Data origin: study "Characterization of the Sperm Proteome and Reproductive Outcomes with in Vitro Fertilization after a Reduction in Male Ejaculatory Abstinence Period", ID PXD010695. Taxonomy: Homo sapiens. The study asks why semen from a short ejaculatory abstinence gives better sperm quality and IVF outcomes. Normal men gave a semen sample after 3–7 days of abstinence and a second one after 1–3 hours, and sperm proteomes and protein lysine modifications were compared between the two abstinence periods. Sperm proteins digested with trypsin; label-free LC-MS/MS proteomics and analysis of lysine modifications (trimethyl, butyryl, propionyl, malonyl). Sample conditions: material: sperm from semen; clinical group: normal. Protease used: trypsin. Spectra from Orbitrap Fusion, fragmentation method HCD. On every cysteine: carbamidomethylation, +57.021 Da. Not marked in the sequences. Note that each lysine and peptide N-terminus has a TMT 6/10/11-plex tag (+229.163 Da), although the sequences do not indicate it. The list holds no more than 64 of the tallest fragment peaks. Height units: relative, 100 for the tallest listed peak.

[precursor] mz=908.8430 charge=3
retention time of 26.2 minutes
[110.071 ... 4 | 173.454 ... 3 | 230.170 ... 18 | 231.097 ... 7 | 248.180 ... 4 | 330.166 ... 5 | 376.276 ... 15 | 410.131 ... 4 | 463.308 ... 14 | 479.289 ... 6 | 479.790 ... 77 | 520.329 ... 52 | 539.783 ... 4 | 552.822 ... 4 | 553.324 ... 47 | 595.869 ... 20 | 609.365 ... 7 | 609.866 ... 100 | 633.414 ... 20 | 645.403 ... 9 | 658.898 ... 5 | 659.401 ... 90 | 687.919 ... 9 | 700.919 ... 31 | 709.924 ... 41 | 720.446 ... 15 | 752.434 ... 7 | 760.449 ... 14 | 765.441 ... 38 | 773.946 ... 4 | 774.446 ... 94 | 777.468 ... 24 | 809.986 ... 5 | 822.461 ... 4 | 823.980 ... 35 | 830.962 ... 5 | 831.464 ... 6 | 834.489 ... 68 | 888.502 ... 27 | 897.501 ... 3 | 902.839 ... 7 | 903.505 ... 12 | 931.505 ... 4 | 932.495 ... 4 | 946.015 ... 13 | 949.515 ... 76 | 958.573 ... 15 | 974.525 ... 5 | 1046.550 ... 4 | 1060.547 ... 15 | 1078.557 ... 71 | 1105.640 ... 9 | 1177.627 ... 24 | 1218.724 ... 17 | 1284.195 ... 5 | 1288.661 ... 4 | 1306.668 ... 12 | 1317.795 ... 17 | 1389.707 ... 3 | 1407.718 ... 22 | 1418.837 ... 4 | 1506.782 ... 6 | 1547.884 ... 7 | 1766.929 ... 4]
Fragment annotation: 376.28 -> y1+ +K, 463.31 -> y2+ +S, 520.33 -> y3+ +G, 633.41 -> y4+ +L, 720.45 -> y5+ +S, 777.47 -> y6+ +G, 834.49 -> y7+ +G, 949.52 -> y8+ +N[Deamidated], 1078.56 -> y9+ +E, 539.78 -> y9++, 1177.63 -> y10+ +V, 1306.67 -> y11+ +E, 1407.72 -> y12+ +T, 1506.78 -> y13+ +V, 1766.93 -> y15+ +FL, 958.57 -> b5+, 479.79 -> b5++, 1105.64 -> b6+ +F, 553.32 -> b6++, 1218.72 -> b7+ +L, 609.87 -> b7++, 1317.80 -> b8+ +V, 659.40 -> b8++, 1418.84 -> b9+ +T, 709.92 -> b9++, 1547.88 -> b10+ +E, 774.45 -> b10++, 823.98 -> b11++ +V, 888.50 -> b12++ +E, 946.02 -> b13++ +N[Deamidated], 974.53 -> b14++ +G, 1046.55 -> b16++ +GS, 931.51 -> y8-H2O+, 932.50 -> y8-NH3+, 1060.55 -> y9-H2O+, 1288.66 -> y11-H2O+, 1389.71 -> y12-H2O+, 700.92 -> b9-H2O++, 765.44 -> b10-H2O++, 902.84 -> parent-H2O+++, 231.10 -> int TE, 330.17 -> int VTE, 230.17 -> whole tag
Possible identities:
1. QKGADFLVTEVEN[Deamidated]GGSLGSK [confident]
Formula: C111[13C]12H201N26[15N]3O39
Error: +4.5 ppm
Backbone bonds with an ion: 15 of 19
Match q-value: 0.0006
From protein: Pyruvate kinase PKM (PKM, P14618)
Position in protein: 187-206
Protein's organism: Homo sapiens
Stretches of unproven order: Q1-D5